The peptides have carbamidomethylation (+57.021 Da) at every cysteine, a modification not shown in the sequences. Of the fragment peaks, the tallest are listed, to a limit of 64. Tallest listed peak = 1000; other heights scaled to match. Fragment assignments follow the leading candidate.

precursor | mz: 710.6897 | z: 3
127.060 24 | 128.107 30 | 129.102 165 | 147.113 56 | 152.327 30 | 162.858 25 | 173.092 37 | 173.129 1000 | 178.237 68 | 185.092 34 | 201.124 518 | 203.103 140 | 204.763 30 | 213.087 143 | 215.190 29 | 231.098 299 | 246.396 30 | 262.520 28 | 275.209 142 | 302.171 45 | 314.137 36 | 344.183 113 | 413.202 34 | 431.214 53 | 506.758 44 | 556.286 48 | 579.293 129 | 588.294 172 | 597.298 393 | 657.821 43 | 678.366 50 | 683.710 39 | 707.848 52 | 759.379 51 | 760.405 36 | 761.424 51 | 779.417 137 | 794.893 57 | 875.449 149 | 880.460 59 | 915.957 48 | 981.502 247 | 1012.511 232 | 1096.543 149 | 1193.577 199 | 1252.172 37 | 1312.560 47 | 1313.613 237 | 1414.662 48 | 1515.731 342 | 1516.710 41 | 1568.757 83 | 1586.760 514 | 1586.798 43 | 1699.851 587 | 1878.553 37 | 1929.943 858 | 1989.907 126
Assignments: {"y1": 147.113, "y2": 275.209, "y7": 875.449, "y8": 1012.511, "y8^2": 506.758, "y9^2": 556.286, "y12^2": 707.848, "y13": 1515.731, "y14": 1586.760, "y15": 1699.851, "y17": 1929.943, "b2": 201.124, "b3": 302.171, "b4": 431.214, "y1-18": 129.102, "y14-18": 1568.757, "b4-18": 413.202, "a2": 173.129, "internal AT": 173.092, "internal TT-18": 185.092, "internal TT": 203.103, "internal TE-18": 213.087, "internal TE": 231.098, "internal TEI": 344.183}
Assignment: TVTEIATTSDVHDDQLEKK, almost certain
Modified residues: none
Elemental formula: C89H148N24O36
Monoisotopic mass: 2129.0488 Da
Error: -0.7 ppm
Explained intensity: 67%
Protein's organism: Trichoplusia ni
Neutral mass: 2129.047 Da

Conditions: Species in the dataset: Spodoptera frugiperda and Trichoplusia ni. Sample conditions: strain: High Five; material: cells; extract: tryptic peptides, high pH reversed-phase prefractionated; method: MaxQuant Andromeda peak list, HCD FTMS. Proteins were digested with trypsin. The peak lists were processed by MaxQuant, which moves fragments of known charge to their 1+ m/z.